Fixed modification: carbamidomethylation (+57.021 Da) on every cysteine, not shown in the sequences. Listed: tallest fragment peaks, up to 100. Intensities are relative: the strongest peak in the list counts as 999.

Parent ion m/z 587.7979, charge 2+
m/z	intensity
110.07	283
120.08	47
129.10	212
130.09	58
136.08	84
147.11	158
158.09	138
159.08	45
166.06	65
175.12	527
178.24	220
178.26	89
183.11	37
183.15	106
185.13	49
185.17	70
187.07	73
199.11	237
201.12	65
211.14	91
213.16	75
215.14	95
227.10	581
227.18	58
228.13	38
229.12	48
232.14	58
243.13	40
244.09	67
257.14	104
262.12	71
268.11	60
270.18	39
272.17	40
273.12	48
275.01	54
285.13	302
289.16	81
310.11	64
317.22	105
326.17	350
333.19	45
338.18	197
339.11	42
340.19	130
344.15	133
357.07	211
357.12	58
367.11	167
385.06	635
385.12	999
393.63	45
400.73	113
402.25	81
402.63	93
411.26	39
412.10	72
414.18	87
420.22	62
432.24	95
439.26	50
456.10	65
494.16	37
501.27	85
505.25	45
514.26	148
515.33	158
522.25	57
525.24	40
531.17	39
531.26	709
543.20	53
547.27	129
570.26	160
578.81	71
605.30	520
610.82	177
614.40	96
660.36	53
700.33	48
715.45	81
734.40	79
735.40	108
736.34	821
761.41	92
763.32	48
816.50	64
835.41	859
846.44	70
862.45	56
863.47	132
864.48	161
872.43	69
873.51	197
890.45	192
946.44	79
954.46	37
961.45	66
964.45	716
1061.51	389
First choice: IPEVMGQSGTR
Confidence: 0.99
Molecular formula: C48H83N15O17S; Error: +0.0 ppm; Source protein: L-seryl-tRNA(Sec) selenium transferase (selA, Q2RFK3); Position in protein: 183-193; Protein's organism: Moorella thermoacetica; Neutral mass: 1173.581 Da
Peak annotations:
158.09	y1-NH3
175.12	y1
183.15	a2
211.14	b2
273.12	internal GQS
326.17	internal PEV
333.19	y3
340.19	b3
411.26	a4
420.22	y4
439.26	b4
522.25	y10-H2O²⁺
531.26	y10²⁺
605.30	y6
736.34	y7
835.41	y8
946.44	y9-H2O
964.45	y9
1061.51	y10
Probable co-eluting peptide: GGGEGTTVIIGGR/2 at m/z 587.31, with y2 232.14, y3 289.16, y4 402.25, y5 515.33, y6 614.40, y7 715.45, y8 816.50, y9 873.51

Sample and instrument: The sample was prepared from Moorella thermoacetica ATCC 39073. Experimental condition: strain: ATCC 39073. The digest was prepared with trypsin. Instrument = Orbitrap Fusion Lumos; fragmentation = HCD.